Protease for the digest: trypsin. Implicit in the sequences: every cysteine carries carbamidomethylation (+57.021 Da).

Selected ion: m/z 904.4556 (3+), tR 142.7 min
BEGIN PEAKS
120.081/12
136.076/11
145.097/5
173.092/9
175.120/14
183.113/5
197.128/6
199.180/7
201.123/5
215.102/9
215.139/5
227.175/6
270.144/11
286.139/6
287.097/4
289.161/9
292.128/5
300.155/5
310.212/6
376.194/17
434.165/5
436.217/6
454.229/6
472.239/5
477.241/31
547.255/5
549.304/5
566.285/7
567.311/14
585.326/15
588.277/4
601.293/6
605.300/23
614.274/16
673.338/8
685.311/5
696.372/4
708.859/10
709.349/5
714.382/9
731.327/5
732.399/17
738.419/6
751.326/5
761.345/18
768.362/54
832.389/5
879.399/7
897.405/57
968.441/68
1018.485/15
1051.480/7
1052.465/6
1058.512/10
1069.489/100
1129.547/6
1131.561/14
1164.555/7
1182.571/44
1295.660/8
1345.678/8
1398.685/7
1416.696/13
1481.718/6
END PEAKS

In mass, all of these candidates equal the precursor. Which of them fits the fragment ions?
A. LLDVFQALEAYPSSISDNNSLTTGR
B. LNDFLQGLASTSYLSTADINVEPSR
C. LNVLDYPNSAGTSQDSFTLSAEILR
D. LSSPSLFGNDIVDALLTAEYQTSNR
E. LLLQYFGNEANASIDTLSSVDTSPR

D, namely LSSPSLFGNDIVDALLTAEYQTSNR.

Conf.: confident, 99%
Peak identities: 120.081 -> imm F, 136.076 -> imm Y, 145.097 -> int(TA-CO), 173.092 -> int(TA), 175.120 -> y1, 183.113 -> b2-H2O, 197.128 -> int(LT-H2O), 199.180 -> int(LL-CO), 201.123 -> b2, 215.102 -> int(VD), 215.139 -> int(LT), 227.175 -> int(LL), 270.144 -> b3-H2O, 286.139 -> int(VDA), 287.097 -> int(GND), 289.161 -> y2, 292.128 -> int(YQ), 300.155 -> int(DAL), 376.194 -> y3, 434.165 -> int(FGND), 454.229 -> b5-H2O, 472.239 -> b5, 477.241 -> y4, 567.311 -> b6-H2O, 585.326 -> b6, 588.277 -> y5-NH3, 605.300 -> y5, 714.382 -> b7-H2O, 732.399 -> b7, 768.362 -> y6, 879.399 -> y7-H2O, 897.405 -> y7, 968.441 -> y8, 1018.485 -> b10, 1051.480 -> y9-H2O, 1052.465 -> y9-NH3, 1069.489 -> y9, 1131.561 -> b11, 1164.555 -> y10-H2O, 1182.571 -> y10, 1295.660 -> y11, 1398.685 -> b14-H2O, 1416.696 -> b14, 1481.718 -> y13